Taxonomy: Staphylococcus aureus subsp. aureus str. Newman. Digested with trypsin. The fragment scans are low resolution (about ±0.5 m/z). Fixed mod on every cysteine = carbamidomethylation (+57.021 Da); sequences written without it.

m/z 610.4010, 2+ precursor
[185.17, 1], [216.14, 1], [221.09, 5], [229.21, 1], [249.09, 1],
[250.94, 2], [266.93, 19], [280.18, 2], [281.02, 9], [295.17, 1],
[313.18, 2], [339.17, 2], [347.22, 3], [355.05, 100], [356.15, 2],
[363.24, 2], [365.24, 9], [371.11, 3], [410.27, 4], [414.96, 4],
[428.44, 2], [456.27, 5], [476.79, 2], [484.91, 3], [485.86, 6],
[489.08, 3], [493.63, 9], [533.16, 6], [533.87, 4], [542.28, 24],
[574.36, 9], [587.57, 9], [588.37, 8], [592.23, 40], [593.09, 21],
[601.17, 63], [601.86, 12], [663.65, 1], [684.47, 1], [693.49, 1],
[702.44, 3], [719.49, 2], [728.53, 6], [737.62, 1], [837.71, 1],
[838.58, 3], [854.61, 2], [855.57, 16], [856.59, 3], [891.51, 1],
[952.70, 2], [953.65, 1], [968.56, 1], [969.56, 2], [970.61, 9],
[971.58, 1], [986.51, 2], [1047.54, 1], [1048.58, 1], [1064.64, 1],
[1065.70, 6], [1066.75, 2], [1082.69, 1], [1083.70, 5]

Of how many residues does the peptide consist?
Peptide length = 10 residues.

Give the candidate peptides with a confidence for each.
1) K[Label:13C(6)15N(2)]LNQINK[Label:13C(6)15N(2)]PLK[Label:13C(6)15N(2)] [firm, 99%]

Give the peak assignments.
365.24: y3 +PLK[Label:13C(6)15N(2)], 728.53: y6 +INK[Label:13C(6)15N(2)], 970.61: y8 +NQ, 485.86: y8++, 1083.70: y9 +L, 542.28: y9++, 719.49: b6, 855.57: b7 +K[Label:13C(6)15N(2)], 952.70: b8 +P, 1065.70: b9 +L, 347.22: b3-NH3, 702.44: b6-NH3, 601.17: prec-H2O++, 971.58: y8 13C

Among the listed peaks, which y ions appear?
y3, y6, y8 and y9.

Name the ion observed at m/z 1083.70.
m/z 1083.70 is y9: the last 9 residues (LNQINKPLK), charge 1+.